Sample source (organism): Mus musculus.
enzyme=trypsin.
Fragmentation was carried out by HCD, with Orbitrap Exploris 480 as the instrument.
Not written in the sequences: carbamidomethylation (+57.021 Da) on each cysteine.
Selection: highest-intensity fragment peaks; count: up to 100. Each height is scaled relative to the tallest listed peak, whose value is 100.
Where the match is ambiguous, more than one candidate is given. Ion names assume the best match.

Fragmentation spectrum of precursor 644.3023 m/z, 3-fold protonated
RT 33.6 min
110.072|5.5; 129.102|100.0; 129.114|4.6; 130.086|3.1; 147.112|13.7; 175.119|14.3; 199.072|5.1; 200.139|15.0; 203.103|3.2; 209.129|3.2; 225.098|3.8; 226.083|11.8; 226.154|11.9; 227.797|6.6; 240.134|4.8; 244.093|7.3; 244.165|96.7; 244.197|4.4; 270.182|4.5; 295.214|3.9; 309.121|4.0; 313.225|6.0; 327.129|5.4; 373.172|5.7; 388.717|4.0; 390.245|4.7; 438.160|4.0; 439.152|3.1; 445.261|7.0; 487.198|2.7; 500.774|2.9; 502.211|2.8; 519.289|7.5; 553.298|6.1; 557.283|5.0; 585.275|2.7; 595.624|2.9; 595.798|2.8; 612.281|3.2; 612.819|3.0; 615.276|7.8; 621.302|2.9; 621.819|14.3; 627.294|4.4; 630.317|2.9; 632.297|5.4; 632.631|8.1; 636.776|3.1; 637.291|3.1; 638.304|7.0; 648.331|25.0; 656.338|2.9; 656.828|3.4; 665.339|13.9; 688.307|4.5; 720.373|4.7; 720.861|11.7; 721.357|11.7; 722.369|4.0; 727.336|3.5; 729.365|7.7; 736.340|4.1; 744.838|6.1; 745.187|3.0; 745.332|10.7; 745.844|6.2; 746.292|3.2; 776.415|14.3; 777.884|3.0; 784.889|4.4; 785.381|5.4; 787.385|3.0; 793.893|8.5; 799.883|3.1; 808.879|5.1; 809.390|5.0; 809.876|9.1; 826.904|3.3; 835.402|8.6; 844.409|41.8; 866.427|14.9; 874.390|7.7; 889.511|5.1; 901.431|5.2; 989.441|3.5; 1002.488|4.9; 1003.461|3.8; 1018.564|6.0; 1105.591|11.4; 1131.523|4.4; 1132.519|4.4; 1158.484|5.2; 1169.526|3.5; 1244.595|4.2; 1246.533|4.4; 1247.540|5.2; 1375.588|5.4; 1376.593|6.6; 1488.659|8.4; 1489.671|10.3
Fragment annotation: 110.072 immonium H | 129.114 immonium R | 175.119 y1 | 226.083 b2-H2O | 244.093 b2 | 327.129 b3-H2O | 388.717 y6++ | 390.245 y3 | 445.261 y7++ | 500.774 y8-H2O++ | 519.289 y4 | 553.298 y9++ | 612.819 y10-H2O++ | 621.819 y10++ | 630.317 y5-H2O | 638.304 prec-H2O+++ | 648.331 y5 | 656.338 y11-H2O++ | 656.828 y11-NH3++ | 665.339 y11++ | 720.373 y12-H2O++ | 720.861 y12-NH3++ | 721.357 y12-NH3++ isotope | 729.365 y12++ | 776.415 y6 | 784.889 y13-H2O++ | 785.381 y13-NH3++ | 793.893 y13++ | 835.402 y14-H2O++ | 844.409 y14++ | 889.511 y7 | 901.431 y15++ | 1018.564 y8 | 1105.591 y9
Call: ENTEQSHSEIKEESKR - fairly high
Monoisotopic mass: 1929.9028 Da
Precursor error: -9.2 ppm
Share of listed intensity explained: 36%
Protein: Rho GTPase-activating protein 21 (Arhgap21, Q6DFV3)
Protein positions: 1439-1454
Protein's organism: Mus musculus
Precursor neutral mass: 1929.885 Da